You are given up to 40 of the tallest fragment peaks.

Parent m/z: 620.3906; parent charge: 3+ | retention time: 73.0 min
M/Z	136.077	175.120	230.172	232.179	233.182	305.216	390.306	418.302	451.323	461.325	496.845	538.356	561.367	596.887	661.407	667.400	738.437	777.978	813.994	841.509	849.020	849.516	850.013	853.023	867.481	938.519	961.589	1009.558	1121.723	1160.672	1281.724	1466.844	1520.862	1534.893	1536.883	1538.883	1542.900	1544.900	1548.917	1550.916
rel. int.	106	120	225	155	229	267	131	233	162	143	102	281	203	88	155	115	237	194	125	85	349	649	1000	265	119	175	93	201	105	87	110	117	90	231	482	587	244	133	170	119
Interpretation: (tmtpro)-LK(tmtpro)AAEAESK(tmtpro) (99%)
Error: +8.3 ppm
Explained intensity: 31%
Backbone bonds with an ion: 8 of 8
Precursor neutral mass: 1858.150 Da
Residues whose order the peaks leave open: none
Fragment annotation: 305.216 [intact tag], 390.306 [a1], 418.302 [b1], 451.323 [y1], 461.325 [b3^2], 496.845 [b4^2], 538.356 [y2], 561.367 [b5^2], 596.887 [b6^2], 661.407 [b7^2], 667.400 [y3], 738.437 [y4], 867.481 [y5], 938.519 [y6], 1009.558 [y7], 1121.723 [b5]

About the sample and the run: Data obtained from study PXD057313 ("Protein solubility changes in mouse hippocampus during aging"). The sample derives from Mus musculus. Sample conditions: run type: fraction series; material: hippocampus; fraction: 8. Proteolysis was carried out with trypsin. MS2 spectra: HCD, acquired on Orbitrap Exploris 480.